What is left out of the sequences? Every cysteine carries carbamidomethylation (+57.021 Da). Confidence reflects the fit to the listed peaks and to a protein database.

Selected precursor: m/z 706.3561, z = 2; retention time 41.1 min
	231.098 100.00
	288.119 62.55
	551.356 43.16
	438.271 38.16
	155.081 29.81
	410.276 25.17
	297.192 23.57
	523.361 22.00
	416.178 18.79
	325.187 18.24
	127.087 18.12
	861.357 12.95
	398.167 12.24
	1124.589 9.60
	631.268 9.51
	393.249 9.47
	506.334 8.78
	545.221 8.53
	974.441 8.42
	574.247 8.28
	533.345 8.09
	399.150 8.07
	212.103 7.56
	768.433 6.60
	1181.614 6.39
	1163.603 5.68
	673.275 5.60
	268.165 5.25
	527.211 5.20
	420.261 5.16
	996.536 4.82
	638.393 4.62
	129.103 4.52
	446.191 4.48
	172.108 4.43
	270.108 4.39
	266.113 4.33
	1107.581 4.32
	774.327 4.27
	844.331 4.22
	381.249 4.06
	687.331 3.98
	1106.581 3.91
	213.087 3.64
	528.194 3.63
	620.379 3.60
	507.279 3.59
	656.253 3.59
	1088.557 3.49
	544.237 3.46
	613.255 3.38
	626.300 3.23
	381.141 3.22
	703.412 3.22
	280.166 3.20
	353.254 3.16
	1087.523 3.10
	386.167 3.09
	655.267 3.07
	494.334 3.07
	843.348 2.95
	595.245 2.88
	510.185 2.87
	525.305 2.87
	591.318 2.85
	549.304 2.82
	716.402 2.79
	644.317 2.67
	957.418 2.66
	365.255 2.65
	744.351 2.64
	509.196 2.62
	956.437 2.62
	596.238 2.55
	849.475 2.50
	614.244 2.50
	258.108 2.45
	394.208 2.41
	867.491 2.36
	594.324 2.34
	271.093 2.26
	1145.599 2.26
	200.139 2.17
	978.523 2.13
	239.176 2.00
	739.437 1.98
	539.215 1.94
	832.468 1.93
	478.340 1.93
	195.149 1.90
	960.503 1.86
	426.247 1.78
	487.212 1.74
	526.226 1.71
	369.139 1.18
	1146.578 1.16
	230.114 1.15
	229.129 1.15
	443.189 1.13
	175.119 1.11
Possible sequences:
1. GPGLIISTQEQGPD, probability 0.99
Mods: none; Precursor mass error: -1.0 ppm; Bond coverage: 11 of 13; Organism: Homo sapiens; Order not fixed by the main ion series: G1-P2, P13-D14
Assignments:
- 127.087: a2
- 155.081: b2
- 212.103: b3
- 213.087: y2-H2O
- 230.114: int TQ
- 231.098: y2
- 258.108: int QE
- 268.165: int PGL
- 270.108: y3-H2O
- 288.119: y3
- 297.192: a4
- 325.187: b4
- 381.249: int PGLI
- 386.167: int QEQ
- 398.167: y4-H2O
- 399.150: y4-NH3
- 410.276: a5
- 416.178: y4
- 420.261: b5-H2O
- 438.271: b5
- 443.189: int QEQG
- 446.191: int STQE
- 487.212: int TQEQ
- 494.334: int PGLII
- 523.361: a6
- 527.211: y5-H2O
- 528.194: y5-NH3
- 533.345: b6-H2O
- 545.221: y5
- 551.356: b6
- 620.379: b7-H2O
- 638.393: b7
- 655.267: y6-H2O
- 656.253: y6-NH3
- 673.275: y6
- 739.437: b8
- 774.327: y7
- 843.348: y8-H2O
- 844.331: y8-NH3
- 849.475: b9-H2O
- 861.357: y8
- 867.491: b9
- 956.437: y9-H2O
- 957.418: y9-NH3
- 974.441: y9
- 978.523: b10-H2O
- 996.536: b10
- 1087.523: y10
- 1106.581: b11-H2O
- 1107.581: b11-H2O iso1
- 1124.589: b11
- 1163.603: b12-H2O
- 1181.614: b12

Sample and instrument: The sample was taken from Homo sapiens. Fragmentation mode: HCD.